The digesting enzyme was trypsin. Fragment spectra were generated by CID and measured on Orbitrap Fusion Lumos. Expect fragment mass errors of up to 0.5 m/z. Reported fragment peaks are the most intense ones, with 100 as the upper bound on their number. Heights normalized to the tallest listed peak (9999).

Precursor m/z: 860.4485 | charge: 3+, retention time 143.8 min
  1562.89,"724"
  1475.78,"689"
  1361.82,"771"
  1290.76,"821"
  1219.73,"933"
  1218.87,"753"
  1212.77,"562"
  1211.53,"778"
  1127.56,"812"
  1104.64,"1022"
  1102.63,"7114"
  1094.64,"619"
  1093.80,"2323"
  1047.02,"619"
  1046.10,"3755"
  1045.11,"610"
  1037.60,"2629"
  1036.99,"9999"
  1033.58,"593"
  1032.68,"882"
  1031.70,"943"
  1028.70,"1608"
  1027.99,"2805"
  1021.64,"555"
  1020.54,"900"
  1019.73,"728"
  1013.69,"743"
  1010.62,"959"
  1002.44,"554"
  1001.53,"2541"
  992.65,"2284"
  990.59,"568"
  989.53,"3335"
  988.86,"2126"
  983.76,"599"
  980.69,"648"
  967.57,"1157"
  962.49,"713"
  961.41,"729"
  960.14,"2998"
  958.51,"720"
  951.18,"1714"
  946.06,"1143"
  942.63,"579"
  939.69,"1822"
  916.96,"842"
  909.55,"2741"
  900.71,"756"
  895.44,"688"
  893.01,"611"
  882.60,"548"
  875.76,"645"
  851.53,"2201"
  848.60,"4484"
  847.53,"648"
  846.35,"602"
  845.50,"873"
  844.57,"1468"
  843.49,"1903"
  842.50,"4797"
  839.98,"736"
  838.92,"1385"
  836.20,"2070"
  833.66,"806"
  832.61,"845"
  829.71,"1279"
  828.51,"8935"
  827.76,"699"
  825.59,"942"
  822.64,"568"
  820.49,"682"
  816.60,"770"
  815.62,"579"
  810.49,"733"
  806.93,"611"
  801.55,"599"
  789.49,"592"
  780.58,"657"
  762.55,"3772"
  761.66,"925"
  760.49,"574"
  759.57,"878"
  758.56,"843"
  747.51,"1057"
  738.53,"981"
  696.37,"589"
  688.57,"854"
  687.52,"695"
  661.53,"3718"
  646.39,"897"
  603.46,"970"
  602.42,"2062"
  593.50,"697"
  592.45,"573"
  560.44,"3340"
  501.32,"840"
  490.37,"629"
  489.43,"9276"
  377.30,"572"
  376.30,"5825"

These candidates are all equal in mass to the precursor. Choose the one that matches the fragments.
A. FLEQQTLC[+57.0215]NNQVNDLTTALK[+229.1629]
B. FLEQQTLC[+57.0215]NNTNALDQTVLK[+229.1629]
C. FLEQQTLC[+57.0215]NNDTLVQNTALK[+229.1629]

Chosen: A (FLEQQTLC[+57.0215]NNQVNDLTTALK[+229.1629]). The number of matched b and y ions is 17 for A, 10 for B and 13 for C.

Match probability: 0.99
Peak identities: y1 376.30, y1 iso1 377.30, y2 489.43, y2 iso1 490.37, b4-NH3 501.32, y3 560.44, y9++ 602.42, b5 646.39, y4 661.53, b12++ 738.53, b6 747.51, y5 762.55, y12++ 780.58, b7-H2O 842.50, y13-H2O++ 851.53, y6 875.76, b15++ 909.55, y14++ 916.96, b16-H2O++ 951.18, b16++ 960.14, y15++ 967.57, b17-H2O++ 1001.53, b17++ 1010.62, b8 1020.54, b8 iso1 1021.64, y16++ 1031.70, b18-H2O++ 1036.99, b18++ 1046.10, b19-H2O++ 1093.80, b19++ 1102.63, y8 1104.64, b12 1475.78